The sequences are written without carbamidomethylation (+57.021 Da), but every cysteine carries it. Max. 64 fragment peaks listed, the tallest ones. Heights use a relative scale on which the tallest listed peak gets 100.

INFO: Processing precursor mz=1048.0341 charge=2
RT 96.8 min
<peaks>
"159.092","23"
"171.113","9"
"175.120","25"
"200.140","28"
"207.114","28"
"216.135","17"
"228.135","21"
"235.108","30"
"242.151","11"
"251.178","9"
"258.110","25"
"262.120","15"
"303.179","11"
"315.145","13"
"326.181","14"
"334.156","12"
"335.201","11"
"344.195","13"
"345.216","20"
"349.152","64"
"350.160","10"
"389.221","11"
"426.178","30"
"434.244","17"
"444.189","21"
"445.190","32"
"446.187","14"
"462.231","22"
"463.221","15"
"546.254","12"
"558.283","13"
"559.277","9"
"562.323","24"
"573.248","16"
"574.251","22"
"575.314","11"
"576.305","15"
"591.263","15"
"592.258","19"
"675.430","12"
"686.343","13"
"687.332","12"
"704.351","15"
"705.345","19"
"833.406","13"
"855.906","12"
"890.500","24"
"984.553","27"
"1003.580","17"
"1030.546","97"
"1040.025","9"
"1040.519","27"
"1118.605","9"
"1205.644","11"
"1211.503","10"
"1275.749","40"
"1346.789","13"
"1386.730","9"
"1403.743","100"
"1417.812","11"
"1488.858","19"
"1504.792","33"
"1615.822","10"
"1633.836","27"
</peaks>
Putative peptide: SFNIETPTSDISQINLSTK (prob. 99%)
Formula: C90H147N23O34 | Calculated monoisotopic mass: 2094.0481 Da | Precursor mass error: +2.7 ppm | Explained intensity: 34% | Cleavages seen: 10 of 18 | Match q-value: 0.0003 | Measured neutral mass: 2094.054 Da | Residues whose order the peaks leave open: S1-F2, P7-T8, S12-I14, N15-K19
Fragment ions: 207.11 (a2), 235.11 (b2), 349.15 (b3), 434.24 (a4), 462.23 (b4), 562.32 (y5), 574.25 (b5-NH3), 890.50 (y8), 1003.58 (y9), 1118.61 (y10), 1205.64 (y11), 1386.73 (y13-NH3), 1403.74 (y13), 1504.79 (y14), 1615.82 (y15-H2O), 1633.84 (y15)

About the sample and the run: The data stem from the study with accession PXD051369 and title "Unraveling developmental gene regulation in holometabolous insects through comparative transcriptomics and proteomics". Organism: Bombyx mori. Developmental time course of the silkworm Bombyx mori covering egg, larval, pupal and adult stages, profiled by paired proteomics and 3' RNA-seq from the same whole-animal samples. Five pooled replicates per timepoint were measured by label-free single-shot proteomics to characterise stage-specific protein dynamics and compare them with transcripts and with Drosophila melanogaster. Experimental condition: material: whole animal; time: pupa, day 3 post-pupation; stage: pupa. Cleavage enzyme: trypsin. Which instrument and fragmentation? Orbitrap Exploris 480 and HCD.